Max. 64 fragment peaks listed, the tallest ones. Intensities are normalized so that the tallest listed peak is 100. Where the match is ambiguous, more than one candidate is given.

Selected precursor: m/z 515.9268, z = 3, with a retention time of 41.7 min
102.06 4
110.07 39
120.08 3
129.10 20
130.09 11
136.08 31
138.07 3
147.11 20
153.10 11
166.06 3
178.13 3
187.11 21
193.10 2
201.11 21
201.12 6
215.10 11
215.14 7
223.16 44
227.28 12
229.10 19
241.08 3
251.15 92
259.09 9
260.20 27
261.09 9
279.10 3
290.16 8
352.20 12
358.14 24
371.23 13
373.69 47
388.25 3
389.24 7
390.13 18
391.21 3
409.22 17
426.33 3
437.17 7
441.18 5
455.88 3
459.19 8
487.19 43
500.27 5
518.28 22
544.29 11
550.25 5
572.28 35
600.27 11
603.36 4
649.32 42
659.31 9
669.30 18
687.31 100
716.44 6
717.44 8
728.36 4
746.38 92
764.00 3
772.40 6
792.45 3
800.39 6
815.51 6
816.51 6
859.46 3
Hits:
1. HLTGYDLPMEELK (prob. 0.99)
Calculated monoisotopic mass: 1544.7545 Da | Intensity explained: 86% | Bonds covered: 11 of 12 | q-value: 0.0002 | Observed mass: 1544.759 Da | Peptide ends: one end was not made by the enzyme
What each peak is:
immonium E: 102.06
immonium H: 110.07
y1-H2O: 129.10
y1-NH3: 130.09
immonium Y: 136.08
y1: 147.11
internal-PM-CO: 201.11
internal-LT: 215.14
a2: 223.16
internal-PM: 229.10
internal-EE-H2O: 241.08
b2: 251.15
internal-EE: 259.09
y2: 260.20
internal-ME: 261.09
internal-YD: 279.10
b3: 352.20
internal-PME: 358.14
y3-H2O: 371.23
y6²⁺: 373.69
y3: 389.24
internal-MEE: 390.13
b4-H2O: 391.21
b4: 409.22
internal-TGYD: 437.17
internal-PMEE: 487.19
y4-H2O: 500.27
y4: 518.28
a5: 544.29
b5: 572.28
internal-PMEEL: 600.27
y5: 649.32
a6: 659.31
b6-H2O: 669.30
b6: 687.31
y6-H2O: 728.36
y6: 746.38
a7: 772.40
b7: 800.39
y7: 859.46

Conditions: Protease used: trypsin. Acquired with HCD fragmentation.